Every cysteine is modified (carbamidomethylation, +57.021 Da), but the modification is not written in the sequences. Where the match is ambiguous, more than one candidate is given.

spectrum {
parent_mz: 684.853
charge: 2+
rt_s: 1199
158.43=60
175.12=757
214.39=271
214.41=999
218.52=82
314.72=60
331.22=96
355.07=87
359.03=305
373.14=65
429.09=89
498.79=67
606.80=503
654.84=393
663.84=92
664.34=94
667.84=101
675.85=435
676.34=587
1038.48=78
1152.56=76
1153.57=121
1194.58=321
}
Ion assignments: {"y(1)": 175.12, "y(2)": 331.22, "y(8) 2+": 498.79, "b(3)": 373.14, "b(9)": 1038.48, "b(10)": 1194.58, "p-H2O 2+": 675.85, "p-NH3 2+": 676.34}
Putative peptide: NEEPVRSPERR (0.90)
Mods: none
Formula: C55H93N21O20
Share of listed intensity explained: 42%
Backbone bonds with an ion: 3 of 10
From protein: SWI/SNF complex subunit SMARCC1 (SMARCC1, Q92922)
Organism: Homo sapiens
Order not shown by the fragments: N1-E3, P4-E9

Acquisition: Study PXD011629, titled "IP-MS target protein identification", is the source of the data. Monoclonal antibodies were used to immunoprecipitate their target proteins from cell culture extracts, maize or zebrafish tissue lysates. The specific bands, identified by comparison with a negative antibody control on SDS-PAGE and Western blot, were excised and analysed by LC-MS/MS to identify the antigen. Sample conditions: material: SDS-PAGE gel band of immunoprecipitate; treatment: immunoprecipitation with monoclonal antibody; extract: antibody pull-down, in-gel digest. Proteins were cut into peptides with trypsin. Fragmentation was done with HCD.